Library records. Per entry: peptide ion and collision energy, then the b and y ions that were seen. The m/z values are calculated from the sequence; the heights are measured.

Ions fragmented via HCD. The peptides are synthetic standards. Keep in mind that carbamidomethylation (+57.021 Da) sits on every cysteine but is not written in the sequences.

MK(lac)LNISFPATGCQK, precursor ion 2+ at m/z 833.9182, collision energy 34
147.1128|118 "y1"
332.1638|1000 "b2"
445.2479|301 "b3"
492.2235|98 "y4"
559.2908|140 "b4"
672.3749|50 "b5"
1392.6650|219 "b12"

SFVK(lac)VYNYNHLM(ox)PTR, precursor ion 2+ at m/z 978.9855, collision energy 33
175.1190|378 "y1"
235.1077|1000 "b2"
334.1761|298 "b3"
373.2194|671 "y3"
520.2548|185 "y4"
534.2922|557 "b4"
1161.5470|236 "y9"
1324.6102|655 "y10"
1324.6321|655 "b10"

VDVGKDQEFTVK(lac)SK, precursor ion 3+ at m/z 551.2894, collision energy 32
147.1128|816 "y1"
215.1026|1000 "b2"
234.1448|750 "y2"
314.1711|49 "b3"
317.6921|45 "y5²⁺"
371.1925|56 "b4"
391.2263|84 "y6²⁺"
434.2609|734 "y3"
436.2114|46 "b8²⁺"
533.3293|332 "y4"
614.3144|50 "b6"
634.3770|588 "y5"
641.3379|382 "y10²⁺"
669.8486|738 "y11²⁺"
719.3828|993 "y12²⁺"
742.3730|113 "b7"
776.8963|605 "y13²⁺"
781.4454|383 "y6"
871.4156|142 "b8"
910.4880|198 "y7"
1018.4840|5 "b9"
1038.5466|53 "y8"
1119.5317|59 "b10"
1153.5735|364 "y9"
1281.6685|34 "y10"
1338.6899|31 "y11"

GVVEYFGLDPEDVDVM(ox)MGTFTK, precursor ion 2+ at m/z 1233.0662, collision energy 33
147.1128|390 "y1"
157.0972|219 "b2"
248.1605|315 "y2"
256.1656|961 "b3"
385.2082|678 "b4"
395.2289|371 "y3"
548.2715|419 "b5"
553.2980|604 "y5"
684.3385|583 "y6"
831.3739|543 "y7"
930.4423|258 "y8"
1045.4692|646 "y9"
1485.6600|1000 "y13"

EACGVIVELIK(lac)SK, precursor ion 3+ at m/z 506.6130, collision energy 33
147.1128|113 "y1"
201.0870|55 "b2"
234.1448|315 "y2"
274.1761|50 "y4²⁺"
418.1391|91 "b4"
434.2609|1000 "y3"
517.2075|30 "b5"
547.3450|775 "y4"
660.4291|674 "y5"
789.4716|613 "y6"
888.5400|227 "y7"

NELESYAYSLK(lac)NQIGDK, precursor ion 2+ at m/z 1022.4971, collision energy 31
147.1128|135 "y1"
244.0928|1000 "b2"
262.1397|53 "y2"
319.1612|517 "y3"
357.1768|812 "b3"
432.2453|232 "y4"
486.2195|292 "b4"
494.2771|2 "y8²⁺"
560.3038|142 "y5"
573.2515|62 "b5"
619.3248|13 "y10²⁺"
654.8433|11 "y11²⁺"
674.3468|495 "y6"
736.3148|62 "b6"
779.8910|4 "y13²⁺"
807.3519|135 "b7"
874.4629|327 "y7"
900.9543|2 "y15²⁺"
965.4756|2 "y16²⁺"
970.4153|73 "b8"
987.5469|204 "y8"
1057.4473|4 "b9"
1074.5790|543 "y9"
1170.5314|2 "b10"
1237.6423|629 "y10"
1308.6794|526 "y11"
1471.7427|186 "y12"
1558.7748|254 "y13"
1612.7489|12 "b13"
1687.8174|119 "y14"
1800.9014|44 "y15"

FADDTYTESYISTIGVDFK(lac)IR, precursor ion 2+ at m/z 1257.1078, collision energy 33
175.1190|919 "y1"
288.2030|378 "y2"
635.3875|561 "y4"
750.4145|290 "y5"
906.5043|1000 "y7"
1120.6361|440 "y9"
1207.6681|810 "y10"
1320.7522|722 "y11"
1483.8156|386 "y12"
1570.8475|606 "y13"
1699.8901|227 "y14"
1800.9379|385 "y15"

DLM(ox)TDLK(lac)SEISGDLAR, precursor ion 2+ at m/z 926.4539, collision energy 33
175.1190|1000 "y1"
229.1183|269 "b2"
246.1561|74 "y2"
359.2401|351 "y3"
376.1537|152 "b3"
477.2014|94 "b4"
531.2885|145 "y5"
592.2283|62 "b5"
618.3206|280 "y6"
661.3132|52 "b11²⁺"
731.4046|176 "y7"
860.4472|102 "y8"
947.4792|405 "y9"
1147.5953|165 "y10"
1321.6191|67 "b11"